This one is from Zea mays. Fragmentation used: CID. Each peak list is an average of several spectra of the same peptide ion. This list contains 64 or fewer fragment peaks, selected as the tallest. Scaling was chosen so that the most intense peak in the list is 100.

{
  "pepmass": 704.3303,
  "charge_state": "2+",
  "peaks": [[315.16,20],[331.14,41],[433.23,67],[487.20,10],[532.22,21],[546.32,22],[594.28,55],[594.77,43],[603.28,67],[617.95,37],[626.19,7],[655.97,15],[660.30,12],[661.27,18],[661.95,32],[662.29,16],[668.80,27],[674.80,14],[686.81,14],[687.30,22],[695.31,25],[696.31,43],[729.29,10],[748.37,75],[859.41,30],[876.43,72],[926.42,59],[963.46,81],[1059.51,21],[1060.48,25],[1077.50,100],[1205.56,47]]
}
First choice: AMQNSQSDITQGK (confident)
PTMs: none
Chemical formula: C55H94N18O23S
Monoisotopic mass: 1406.6460 Da
Bonds covered: 8 of 12
Order not fixed by the main ion series: S7-D8, T10-K13
What each peak is: 1077.50: y10; 963.46: y9; 748.37: y7; 876.43: y8; 433.23: y4; 603.28: y11 2+; 594.28: y11-H2O 2+; 1205.56: y11; 594.77: y11-NH3 2+; 331.14: b3; 859.41: y8-NH3; 668.80: y12 2+; 1060.48: y10-NH3; 695.31: p-H2O 2+; 546.32: y5; 532.22: b5; 315.16: y3-NH3; 729.29: b7-H2O